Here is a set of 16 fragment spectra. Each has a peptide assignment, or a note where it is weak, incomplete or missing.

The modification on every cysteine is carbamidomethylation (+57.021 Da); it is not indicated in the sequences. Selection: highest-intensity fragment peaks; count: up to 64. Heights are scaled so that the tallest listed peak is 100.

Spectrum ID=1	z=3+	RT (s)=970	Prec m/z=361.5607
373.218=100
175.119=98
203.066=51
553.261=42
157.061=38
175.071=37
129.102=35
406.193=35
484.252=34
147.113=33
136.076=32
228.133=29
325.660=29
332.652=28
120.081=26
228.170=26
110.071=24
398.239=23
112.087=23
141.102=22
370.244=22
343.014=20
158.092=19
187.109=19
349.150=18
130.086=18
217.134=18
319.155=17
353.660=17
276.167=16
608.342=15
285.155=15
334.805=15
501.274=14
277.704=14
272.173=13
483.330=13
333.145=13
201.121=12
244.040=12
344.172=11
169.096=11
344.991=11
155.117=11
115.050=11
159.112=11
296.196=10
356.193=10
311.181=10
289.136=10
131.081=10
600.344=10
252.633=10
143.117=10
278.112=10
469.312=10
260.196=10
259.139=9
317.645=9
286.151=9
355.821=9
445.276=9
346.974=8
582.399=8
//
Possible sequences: unidentified
Neutral mass: 1081.660 Da

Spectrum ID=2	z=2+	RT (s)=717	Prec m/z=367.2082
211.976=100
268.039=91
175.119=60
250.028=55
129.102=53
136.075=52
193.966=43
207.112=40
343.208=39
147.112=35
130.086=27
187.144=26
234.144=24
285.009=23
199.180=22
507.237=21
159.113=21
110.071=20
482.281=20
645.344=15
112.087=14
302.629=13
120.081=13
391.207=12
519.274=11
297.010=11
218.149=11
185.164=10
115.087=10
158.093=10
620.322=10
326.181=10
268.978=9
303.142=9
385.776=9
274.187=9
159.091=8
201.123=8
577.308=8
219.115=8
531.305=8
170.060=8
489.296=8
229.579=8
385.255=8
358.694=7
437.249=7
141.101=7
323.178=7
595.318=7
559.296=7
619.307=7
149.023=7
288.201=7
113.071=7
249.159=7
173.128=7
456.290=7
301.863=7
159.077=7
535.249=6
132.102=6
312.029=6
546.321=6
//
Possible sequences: unidentified
Neutral mass: 732.402 Da

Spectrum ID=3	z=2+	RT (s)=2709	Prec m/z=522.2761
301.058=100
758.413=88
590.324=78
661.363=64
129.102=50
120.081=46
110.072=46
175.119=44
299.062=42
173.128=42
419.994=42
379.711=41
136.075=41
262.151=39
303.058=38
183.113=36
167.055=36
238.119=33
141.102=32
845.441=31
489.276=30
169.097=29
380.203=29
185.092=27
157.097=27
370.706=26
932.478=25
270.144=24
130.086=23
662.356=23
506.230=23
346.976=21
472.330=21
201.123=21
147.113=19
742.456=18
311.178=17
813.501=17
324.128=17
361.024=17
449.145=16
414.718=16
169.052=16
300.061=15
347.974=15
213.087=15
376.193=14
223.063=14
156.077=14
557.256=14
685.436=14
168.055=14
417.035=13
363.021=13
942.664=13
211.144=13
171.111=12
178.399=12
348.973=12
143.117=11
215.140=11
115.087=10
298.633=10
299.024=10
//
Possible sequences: no confident match
Neutral mass: 1042.538 Da

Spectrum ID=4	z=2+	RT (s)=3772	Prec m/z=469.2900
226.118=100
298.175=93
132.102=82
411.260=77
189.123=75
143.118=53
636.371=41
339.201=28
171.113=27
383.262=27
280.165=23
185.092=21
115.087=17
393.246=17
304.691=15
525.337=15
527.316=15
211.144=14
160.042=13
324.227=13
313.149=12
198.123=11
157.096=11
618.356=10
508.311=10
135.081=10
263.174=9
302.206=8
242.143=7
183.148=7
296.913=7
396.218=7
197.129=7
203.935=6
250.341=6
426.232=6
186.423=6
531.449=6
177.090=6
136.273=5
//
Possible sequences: not identified
Neutral mass: 936.565 Da

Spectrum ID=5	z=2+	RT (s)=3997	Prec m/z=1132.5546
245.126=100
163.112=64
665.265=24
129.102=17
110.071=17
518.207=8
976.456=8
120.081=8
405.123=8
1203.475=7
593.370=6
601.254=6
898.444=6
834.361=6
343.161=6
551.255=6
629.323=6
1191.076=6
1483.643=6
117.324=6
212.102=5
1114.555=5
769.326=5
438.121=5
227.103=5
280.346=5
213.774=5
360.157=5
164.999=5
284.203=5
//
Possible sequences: no reliable match
Neutral mass: 2263.095 Da

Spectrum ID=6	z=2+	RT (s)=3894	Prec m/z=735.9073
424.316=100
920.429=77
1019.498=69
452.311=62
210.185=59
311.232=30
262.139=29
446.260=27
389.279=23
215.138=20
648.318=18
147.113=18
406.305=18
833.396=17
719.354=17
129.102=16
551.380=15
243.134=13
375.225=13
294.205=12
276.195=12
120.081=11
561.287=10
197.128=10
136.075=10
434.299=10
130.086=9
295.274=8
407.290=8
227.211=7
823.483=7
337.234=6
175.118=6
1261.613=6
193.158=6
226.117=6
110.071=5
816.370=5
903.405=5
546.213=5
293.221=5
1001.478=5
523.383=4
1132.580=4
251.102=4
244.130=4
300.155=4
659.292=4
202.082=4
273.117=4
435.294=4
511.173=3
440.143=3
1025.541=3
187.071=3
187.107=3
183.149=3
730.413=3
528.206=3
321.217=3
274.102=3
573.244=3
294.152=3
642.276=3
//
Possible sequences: unidentified
Neutral mass: 1469.800 Da

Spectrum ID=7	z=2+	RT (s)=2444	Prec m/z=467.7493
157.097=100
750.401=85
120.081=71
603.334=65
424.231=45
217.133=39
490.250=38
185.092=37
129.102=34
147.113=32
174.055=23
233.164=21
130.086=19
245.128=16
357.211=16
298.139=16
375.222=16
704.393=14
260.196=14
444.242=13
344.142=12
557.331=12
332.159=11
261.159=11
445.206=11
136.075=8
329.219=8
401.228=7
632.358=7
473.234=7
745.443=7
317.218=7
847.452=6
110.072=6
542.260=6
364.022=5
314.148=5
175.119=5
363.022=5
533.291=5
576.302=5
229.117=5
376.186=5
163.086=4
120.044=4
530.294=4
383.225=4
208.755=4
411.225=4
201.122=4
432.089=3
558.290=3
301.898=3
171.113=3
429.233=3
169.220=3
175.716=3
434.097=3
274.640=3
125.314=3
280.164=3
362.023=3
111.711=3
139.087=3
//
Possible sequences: no reliable match
Neutral mass: 933.484 Da

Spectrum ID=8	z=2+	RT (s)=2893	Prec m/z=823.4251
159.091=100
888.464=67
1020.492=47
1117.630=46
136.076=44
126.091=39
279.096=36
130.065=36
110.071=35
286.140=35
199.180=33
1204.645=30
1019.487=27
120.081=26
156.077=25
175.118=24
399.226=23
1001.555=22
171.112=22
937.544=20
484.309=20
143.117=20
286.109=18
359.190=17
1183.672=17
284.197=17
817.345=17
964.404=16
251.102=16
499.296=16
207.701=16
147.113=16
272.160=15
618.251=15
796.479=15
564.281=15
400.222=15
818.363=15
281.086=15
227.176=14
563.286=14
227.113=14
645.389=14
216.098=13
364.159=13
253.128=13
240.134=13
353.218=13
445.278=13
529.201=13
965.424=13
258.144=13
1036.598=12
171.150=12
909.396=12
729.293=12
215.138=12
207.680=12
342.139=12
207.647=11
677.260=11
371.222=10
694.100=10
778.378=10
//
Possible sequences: unassigned
Neutral mass: 1644.836 Da

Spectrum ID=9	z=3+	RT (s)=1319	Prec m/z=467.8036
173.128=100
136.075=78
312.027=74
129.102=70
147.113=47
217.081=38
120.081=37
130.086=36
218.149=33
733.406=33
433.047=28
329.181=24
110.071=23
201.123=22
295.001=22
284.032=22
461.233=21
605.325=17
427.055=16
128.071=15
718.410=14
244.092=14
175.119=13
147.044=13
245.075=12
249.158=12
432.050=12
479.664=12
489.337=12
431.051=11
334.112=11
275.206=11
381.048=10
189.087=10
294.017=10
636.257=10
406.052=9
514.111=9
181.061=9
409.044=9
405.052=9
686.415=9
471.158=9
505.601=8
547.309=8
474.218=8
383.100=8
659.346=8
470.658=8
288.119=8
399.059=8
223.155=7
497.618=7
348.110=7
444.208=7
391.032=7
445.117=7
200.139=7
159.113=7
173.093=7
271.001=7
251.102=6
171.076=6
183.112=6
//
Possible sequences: none found
Neutral mass: 1400.389 Da

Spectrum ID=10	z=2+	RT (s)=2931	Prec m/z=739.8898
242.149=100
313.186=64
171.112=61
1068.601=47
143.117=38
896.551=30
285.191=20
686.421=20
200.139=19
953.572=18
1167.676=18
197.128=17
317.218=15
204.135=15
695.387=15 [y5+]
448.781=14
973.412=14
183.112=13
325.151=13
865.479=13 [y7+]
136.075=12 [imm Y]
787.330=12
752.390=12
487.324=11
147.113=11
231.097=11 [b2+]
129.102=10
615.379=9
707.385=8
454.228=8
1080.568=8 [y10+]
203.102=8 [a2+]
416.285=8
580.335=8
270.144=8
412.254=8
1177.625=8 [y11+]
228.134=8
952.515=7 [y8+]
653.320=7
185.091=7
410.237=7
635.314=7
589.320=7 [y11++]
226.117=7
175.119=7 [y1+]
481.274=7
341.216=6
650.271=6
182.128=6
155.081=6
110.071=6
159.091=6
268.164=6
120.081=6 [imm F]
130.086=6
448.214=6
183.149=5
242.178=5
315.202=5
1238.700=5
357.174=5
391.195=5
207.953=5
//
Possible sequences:
  TEAPGASGLPLFYR - fair
Neutral mass: 1477.765 Da

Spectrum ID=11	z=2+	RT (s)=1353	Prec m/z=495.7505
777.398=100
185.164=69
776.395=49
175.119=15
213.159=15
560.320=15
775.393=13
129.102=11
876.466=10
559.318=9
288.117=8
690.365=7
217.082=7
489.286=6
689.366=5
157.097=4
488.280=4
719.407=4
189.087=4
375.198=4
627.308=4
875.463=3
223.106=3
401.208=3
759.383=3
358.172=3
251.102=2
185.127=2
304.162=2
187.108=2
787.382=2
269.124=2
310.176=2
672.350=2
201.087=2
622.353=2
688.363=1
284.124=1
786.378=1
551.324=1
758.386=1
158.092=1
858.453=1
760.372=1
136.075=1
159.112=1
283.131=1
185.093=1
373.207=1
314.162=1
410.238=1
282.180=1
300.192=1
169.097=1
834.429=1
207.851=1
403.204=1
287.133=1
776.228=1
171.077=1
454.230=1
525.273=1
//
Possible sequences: none found
Neutral mass: 989.486 Da

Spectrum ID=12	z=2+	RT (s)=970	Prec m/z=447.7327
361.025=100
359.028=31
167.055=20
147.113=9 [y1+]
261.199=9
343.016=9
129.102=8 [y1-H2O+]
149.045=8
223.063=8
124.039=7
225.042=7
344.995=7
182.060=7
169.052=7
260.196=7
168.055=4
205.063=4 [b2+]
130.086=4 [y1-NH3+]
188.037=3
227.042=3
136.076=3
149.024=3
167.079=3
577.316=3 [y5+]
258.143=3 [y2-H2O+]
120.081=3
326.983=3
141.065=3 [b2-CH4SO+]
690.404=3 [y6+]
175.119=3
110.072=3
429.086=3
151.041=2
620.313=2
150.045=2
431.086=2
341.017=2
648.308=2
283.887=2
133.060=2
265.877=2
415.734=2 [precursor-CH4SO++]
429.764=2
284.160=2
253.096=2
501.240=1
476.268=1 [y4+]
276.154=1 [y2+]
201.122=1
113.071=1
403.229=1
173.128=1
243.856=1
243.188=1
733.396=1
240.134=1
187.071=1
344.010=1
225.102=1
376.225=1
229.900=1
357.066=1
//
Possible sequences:
  GM(ox)LTSIEK - good
Modified residues: oxidation on M2
Error: -2.2 ppm
Matched intensity: 12%
Neutral mass: 893.451 Da

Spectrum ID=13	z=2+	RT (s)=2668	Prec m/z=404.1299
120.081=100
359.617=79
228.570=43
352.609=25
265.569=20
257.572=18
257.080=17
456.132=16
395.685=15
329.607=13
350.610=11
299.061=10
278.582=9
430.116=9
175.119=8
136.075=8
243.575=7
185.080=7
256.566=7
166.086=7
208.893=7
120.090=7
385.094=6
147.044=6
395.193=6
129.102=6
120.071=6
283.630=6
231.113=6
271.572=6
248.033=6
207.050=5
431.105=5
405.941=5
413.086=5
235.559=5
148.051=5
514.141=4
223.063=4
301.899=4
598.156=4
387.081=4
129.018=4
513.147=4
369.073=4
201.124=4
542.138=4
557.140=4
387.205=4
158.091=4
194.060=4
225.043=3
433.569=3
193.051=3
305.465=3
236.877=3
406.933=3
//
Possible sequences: no reliable match
Neutral mass: 806.245 Da

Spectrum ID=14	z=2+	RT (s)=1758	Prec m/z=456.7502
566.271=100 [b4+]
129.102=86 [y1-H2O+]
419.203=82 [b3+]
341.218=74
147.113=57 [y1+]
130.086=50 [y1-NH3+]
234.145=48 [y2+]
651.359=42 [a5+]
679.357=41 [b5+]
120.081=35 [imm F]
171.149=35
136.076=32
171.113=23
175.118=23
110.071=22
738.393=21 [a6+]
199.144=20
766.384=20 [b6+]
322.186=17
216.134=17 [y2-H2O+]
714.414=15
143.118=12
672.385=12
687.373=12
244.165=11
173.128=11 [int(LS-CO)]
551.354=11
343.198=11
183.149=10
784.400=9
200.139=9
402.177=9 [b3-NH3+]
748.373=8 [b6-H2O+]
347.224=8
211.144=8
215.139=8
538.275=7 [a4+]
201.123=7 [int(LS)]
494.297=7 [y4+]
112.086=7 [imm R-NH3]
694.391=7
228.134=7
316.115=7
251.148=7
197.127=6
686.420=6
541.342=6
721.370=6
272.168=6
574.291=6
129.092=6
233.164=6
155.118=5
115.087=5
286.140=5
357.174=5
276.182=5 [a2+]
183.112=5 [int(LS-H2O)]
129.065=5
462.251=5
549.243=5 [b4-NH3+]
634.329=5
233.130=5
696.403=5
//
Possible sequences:
  RFDFLSK - tentative
Neutral mass: 911.486 Da

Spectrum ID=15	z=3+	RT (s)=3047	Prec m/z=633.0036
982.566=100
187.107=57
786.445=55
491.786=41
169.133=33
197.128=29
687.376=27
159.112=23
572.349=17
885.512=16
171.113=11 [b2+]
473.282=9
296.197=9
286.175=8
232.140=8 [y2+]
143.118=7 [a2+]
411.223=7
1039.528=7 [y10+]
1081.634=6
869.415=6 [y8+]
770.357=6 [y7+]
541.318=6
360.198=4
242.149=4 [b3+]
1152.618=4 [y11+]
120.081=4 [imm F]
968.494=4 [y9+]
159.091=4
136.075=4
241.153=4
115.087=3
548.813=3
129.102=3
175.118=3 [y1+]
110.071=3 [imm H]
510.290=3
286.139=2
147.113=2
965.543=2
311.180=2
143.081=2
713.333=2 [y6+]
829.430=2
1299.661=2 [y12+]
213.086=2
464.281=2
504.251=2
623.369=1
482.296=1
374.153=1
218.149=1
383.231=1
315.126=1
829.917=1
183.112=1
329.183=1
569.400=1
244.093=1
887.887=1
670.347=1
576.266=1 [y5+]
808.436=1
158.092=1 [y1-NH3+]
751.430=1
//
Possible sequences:
  VAAAGDLFIAVVGHQTDGR - good
Modified residues: none
Error: +1.9 ppm
Matched intensity: 13%
Neutral mass: 1895.989 Da

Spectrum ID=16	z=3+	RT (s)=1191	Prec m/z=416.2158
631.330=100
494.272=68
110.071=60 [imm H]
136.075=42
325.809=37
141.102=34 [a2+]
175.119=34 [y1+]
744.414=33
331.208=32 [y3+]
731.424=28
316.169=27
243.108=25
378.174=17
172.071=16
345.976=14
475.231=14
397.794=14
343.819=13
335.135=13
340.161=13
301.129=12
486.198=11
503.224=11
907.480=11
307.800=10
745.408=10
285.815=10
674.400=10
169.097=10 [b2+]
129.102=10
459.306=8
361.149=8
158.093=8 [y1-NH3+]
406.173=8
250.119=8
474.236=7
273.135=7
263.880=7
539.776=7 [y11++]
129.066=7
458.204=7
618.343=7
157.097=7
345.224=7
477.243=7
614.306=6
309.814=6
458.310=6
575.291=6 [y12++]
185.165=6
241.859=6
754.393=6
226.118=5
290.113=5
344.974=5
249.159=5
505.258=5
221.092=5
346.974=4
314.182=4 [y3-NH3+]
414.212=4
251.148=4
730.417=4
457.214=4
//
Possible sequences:
  PAAHGAAPENGVR - speculative
Neutral mass: 1245.626 Da

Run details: The peptides result from digestion with trypsin. Acquisition details: instrument Q Exactive, fragmentation HCD.